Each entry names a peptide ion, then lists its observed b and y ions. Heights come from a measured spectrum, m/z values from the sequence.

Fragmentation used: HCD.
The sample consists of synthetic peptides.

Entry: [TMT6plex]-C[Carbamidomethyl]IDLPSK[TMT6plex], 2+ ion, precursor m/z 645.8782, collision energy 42
376.276 30 y1
390.201 62 b1
463.308 10 y2
503.285 10 b2
560.361 64 y3
618.312 100 b3
673.445 25 y4
731.396 16 b4
788.472 6 y5
828.449 1 b5
901.556 3 y6

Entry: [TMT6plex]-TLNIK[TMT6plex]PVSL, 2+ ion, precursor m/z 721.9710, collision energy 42
132.102 1 y1
219.134 6 y2
318.202 1 y3
331.218 60 b1
415.255 10 y4
443.302 2 y6^2
444.302 35 b2
514.847 83 b5^2
558.345 100 b3
563.373 10 b6^2
612.908 20 b7^2
656.424 8 b8^2
671.429 47 b4
772.513 27 y5
885.597 4 y6
999.640 6 y7
1028.687 3 b5
1112.724 5 y8

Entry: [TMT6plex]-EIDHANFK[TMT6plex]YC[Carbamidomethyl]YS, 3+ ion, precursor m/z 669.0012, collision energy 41
269.113 1 y2
359.213 12 b1
362.695 35 b4^2
398.214 8 b5^2
455.235 12 b6^2
472.297 8 b2
528.769 2 b7^2
587.324 100 b3
707.398 2 b8^2
724.383 7 b4
795.420 2 b5
909.463 2 b6
949.465 3 y5
950.477 1 b11^2
1056.531 2 b7
1096.533 2 y6
1210.576 2 y7

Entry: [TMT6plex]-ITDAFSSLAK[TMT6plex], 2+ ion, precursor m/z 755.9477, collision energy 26
343.254 47 b1
376.276 33 y1
444.302 14 b2
447.313 23 y2
559.329 100 b3
560.397 7 y3
630.366 22 b4
647.429 14 y4
734.461 38 y5
777.434 23 b5
864.466 11 b6
881.529 21 y6
951.498 8 b7
952.567 87 y7
1064.583 13 b8
1067.593 15 y8
1135.620 20 b9
1168.641 56 y9

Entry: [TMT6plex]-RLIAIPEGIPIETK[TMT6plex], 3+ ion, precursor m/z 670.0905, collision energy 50
193.639 13 b1^2
250.181 11 b2^2
306.723 21 b3^2
342.242 39 b4^2
376.276 81 y1
386.271 54 b1
398.784 22 b5^2
447.310 14 b6^2
477.323 89 y2
499.355 15 b2
511.832 15 b7^2
540.342 7 b8^2
606.366 100 y3
612.439 34 b3
683.477 91 b4
719.450 37 y4
796.561 32 b5
816.503 26 y5
1022.656 34 b7
1079.677 23 b8

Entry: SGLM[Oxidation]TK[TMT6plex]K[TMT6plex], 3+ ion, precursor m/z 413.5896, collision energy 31
145.061 6 b2
258.145 12 b3
367.270 28 y2^2
376.276 54 y1
417.794 100 y3^2
491.312 72 y4^2
547.854 7 y5^2
576.365 5 y6^2

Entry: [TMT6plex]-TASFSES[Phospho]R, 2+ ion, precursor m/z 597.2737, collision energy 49
175.119 66 y1
331.218 42 b1
402.255 62 b2
489.287 100 b3
636.355 21 b4
723.387 9 b5

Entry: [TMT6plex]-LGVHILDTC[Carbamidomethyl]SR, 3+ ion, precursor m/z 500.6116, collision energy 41
175.119 13 y1
262.151 4 y2
318.705 16 b4^2
343.254 9 b1
375.247 1 b5^2
400.276 51 b2
422.182 3 y3
499.344 100 b3
523.229 37 y4
636.403 18 b4
638.256 18 y5
751.340 31 y6
864.424 9 y7

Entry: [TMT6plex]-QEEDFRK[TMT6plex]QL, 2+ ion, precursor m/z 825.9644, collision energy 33
358.229 18 b1
387.263 2 y4^2
460.798 37 y5^2
487.271 14 b2
518.311 7 y6^2
582.832 11 y7^2
616.314 14 b3
617.418 9 y3
696.388 7 b7^2
731.341 100 b4
760.417 36 b8^2
773.519 3 y4
920.588 87 y5
1034.510 7 b6
1035.615 10 y6
1164.657 5 y7
1293.700 8 y8

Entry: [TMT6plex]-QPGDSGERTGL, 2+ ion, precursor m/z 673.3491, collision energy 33
132.102 1 y1
189.123 3 y2
290.171 3 y3
358.229 100 b1
446.272 8 y4
455.282 1 b2
494.738 4 y10^2
512.303 1 b3
528.767 14 b8^2
579.291 3 b9^2
607.802 3 b10^2
627.330 32 b4
632.336 1 y6
714.362 2 b5
719.368 33 y7
771.383 2 b6
891.417 1 y9
900.426 3 b7
988.469 34 y10

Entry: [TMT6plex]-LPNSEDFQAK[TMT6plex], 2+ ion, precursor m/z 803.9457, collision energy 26
343.254 100 b1
376.276 16 y1
440.307 1 b2
447.313 14 y2
554.350 3 b3
575.371 7 y3
632.822 24 y9^2
641.382 2 b4
722.440 30 y4
770.425 5 b5
837.467 8 y5
885.452 24 b6
966.509 3 y6
1032.520 4 b7
1053.541 6 y7
1160.578 5 b8
1167.584 3 y8
1231.616 5 b9
1264.637 93 y9

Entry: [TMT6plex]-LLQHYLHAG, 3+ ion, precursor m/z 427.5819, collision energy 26
147.076 40 y2
284.135 32 y3
343.254 37 b1
349.174 22 y6^2
361.232 58 b4^2
397.219 13 y4
442.763 76 b5^2
456.338 59 b2
499.305 55 b6^2
560.283 36 y5
567.835 42 b7^2
584.397 100 b3
697.342 25 y6
721.456 24 b4
884.519 15 b5
997.603 36 b6